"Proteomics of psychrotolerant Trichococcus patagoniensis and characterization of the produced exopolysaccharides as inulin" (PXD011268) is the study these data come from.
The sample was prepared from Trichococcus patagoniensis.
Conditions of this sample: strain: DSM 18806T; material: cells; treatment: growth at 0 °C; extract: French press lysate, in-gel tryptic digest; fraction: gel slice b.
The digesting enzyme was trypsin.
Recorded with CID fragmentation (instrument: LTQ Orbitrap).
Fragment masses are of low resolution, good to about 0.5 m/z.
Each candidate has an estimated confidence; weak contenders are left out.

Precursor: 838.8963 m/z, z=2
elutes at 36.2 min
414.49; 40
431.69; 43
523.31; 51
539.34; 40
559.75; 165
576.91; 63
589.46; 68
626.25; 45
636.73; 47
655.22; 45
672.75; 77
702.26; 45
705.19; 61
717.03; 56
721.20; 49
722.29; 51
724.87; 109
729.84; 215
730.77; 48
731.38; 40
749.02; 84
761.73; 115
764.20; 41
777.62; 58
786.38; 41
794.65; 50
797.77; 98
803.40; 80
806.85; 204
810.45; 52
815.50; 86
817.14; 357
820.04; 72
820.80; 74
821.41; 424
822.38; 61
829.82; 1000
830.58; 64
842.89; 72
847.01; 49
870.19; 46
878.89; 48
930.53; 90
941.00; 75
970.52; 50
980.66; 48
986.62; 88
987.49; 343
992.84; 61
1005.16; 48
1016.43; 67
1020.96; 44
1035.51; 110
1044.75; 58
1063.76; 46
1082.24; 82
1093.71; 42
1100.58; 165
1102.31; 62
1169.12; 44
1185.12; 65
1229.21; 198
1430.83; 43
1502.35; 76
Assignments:
parent-H2O^2+	829.82
y7	817.14
y9	987.49
y11	1229.21
y10	1100.58
y8	930.53
y12^2+	672.75
b14	1502.35
b5	576.91
y6	702.26
Candidates:
1. QGM(ox)DELGLDLDEVAR (99%)
Theoretical neutral mass: 1675.7723 Da; Precursor error: +3.4 ppm; Explained intensity: 37%; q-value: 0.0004; Source protein: Alpha-1,4 glucan phosphorylase (C8U37_105122, A0A2T5IN29); Protein's organism: Trichococcus patagoniensis; Order not fixed by the main ion series: Q1-M3, L10-A14